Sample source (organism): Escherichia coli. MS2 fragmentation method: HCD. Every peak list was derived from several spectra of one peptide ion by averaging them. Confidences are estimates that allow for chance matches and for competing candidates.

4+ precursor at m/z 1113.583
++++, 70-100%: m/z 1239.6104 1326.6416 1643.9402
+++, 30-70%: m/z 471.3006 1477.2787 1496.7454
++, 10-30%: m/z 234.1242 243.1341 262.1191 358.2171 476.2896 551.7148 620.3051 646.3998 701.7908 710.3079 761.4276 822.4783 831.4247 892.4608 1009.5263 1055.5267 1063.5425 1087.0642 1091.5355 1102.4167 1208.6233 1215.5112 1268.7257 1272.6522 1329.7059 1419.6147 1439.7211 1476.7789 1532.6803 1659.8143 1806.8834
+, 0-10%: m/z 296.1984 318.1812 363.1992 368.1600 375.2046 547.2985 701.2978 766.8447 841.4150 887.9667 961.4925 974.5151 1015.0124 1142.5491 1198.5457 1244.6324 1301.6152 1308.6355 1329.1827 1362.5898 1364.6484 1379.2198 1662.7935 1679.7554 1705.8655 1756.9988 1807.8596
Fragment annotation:
y9	1063.5425
y16	1806.8834
y20^2	1087.0642
y22^2 +GW	1208.6233
y24^2 +GA	1272.6522
y25^2 +L	1329.1827
y28^2 +PVV	1476.7789
y11-H2O	1239.6104
y11-H2O^2	620.3051
b30-NH3^2	1439.7211
y25^2 iso1	1329.7059
y28^2 iso1	1477.2787
y16 iso1	1807.8596
Peptide: MALVN(+0.98)LSAVAAPAGTMPVVLGAGWPGVLLHEAVGHGLEGDFNRR
Estimated confidence: uncertain, 60%
Could also be: none in contention